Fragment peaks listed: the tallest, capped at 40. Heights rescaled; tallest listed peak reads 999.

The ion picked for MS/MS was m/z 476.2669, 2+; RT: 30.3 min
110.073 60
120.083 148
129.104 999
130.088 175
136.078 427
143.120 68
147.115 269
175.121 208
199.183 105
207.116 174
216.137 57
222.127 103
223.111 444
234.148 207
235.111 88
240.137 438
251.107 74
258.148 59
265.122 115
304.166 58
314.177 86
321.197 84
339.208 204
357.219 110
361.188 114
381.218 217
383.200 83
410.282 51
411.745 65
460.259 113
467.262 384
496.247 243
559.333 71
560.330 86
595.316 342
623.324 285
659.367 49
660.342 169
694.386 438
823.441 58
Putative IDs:
1. EKVVDFSK	near certain, 99%
Modified residues: none | Elemental formula: C43H70N10O14 | Mass error: +12.5 ppm | Residues whose order the peaks leave open: none
Fragment matches:
120.083	Imm-F
129.104	y1-H2O
130.088	y1-NH3
147.115	y1
207.116	int. FS-CO
216.137	y2-H2O
234.148	y2
235.111	int. FS
240.137	b2-H2O
258.148	b2
314.177	int. VVD
339.208	b3-H2O
357.219	b3
381.218	y3
411.745	y7++
467.262	precursor-H2O++
496.247	y4
595.316	y5
694.386	y6

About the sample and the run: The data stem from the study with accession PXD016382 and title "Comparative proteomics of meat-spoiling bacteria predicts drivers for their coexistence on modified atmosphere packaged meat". Sample details: material: bacterial cells; medium: meat simulation medium; time: exponential growth phase. Proteolytic enzyme: trypsin. Spectra from Q Exactive HF-X, fragmentation method HCD.